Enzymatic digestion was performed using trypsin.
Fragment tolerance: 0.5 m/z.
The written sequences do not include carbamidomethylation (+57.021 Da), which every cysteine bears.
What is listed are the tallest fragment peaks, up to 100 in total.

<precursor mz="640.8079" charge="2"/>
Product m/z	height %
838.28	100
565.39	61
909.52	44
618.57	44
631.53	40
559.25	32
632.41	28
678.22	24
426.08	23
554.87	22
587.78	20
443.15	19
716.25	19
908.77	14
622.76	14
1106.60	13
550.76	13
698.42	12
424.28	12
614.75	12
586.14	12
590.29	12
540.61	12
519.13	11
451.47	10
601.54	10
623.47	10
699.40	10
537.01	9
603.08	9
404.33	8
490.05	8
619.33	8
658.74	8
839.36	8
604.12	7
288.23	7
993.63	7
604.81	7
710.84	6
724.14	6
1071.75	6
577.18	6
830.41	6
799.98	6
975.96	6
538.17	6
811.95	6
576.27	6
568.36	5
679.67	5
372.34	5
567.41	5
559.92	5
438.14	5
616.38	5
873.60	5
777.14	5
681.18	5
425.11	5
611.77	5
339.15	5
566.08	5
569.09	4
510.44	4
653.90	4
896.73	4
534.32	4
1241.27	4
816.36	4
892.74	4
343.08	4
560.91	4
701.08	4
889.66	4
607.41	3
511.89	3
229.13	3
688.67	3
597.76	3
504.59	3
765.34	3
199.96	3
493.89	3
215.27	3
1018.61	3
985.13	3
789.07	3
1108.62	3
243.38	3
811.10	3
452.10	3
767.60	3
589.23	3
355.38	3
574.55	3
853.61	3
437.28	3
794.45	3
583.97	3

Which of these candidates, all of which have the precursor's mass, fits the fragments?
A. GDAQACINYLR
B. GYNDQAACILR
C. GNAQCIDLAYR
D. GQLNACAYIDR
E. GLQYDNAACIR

Candidate A, GDAQACINYLR. Matched b and y fragment ions: 16 for A, 5 for B, 3 for C, 2 for D and 6 for E.

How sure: 99%
Peak annotations:
- y2+, 288.23
- b5-NH3+, 426.08
- b5+, 443.15
- y3+, 451.47
- y8++, 519.13
- y9++, 554.87
- y4+, 565.39
- b6-NH3+, 586.14
- b6+, 603.08
- p-H2O++, 631.53
- y5+, 678.22
- b7-H2O+, 698.42
- b7+, 716.25
- b8+, 830.41
- y6+, 838.28
- y6+ isotope, 839.36
- y7+, 909.52
- b10+, 1106.60
- y9+, 1108.62